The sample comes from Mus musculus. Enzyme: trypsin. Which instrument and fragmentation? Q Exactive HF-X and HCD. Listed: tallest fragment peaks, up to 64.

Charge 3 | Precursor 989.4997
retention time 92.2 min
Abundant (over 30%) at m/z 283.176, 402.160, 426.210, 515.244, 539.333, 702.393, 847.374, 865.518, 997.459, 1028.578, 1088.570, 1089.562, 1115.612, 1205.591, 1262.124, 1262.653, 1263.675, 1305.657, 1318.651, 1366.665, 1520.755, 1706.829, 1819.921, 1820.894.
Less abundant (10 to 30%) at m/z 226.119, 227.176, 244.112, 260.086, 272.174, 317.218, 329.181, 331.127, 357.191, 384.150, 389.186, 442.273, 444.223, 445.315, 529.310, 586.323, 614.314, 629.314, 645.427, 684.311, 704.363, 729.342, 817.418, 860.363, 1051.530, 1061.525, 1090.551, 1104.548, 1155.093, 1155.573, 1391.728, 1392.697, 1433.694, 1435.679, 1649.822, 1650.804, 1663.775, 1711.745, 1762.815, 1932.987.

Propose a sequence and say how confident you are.
1. IGWSLTTSGMLLGEEEFSYGYSLKGIK | almost certain

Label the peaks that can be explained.
227.176: int LL, 317.218: y(3), 357.191: b(3), 389.186: int SGML, 426.210: b(4)-H2O, 444.223: b(4), 445.315: y(4), 645.427: y(6), 865.518: y(8), 1028.578: y(9), 1104.548: y(20)++, 1115.612: y(10), 1155.093: y(21)++, 1205.591: y(22)++, 1262.124: y(23)++, 1262.653: y(11), 1305.657: y(24)++, 1391.728: y(12), 1520.755: y(13), 1649.822: y(14), 1706.829: y(15), 1819.921: y(16), 1932.987: y(17)

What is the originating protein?
Heterogeneous nuclear ribonucleoprotein U (Hnrnpu, Q8VEK3), residues 337 to 363.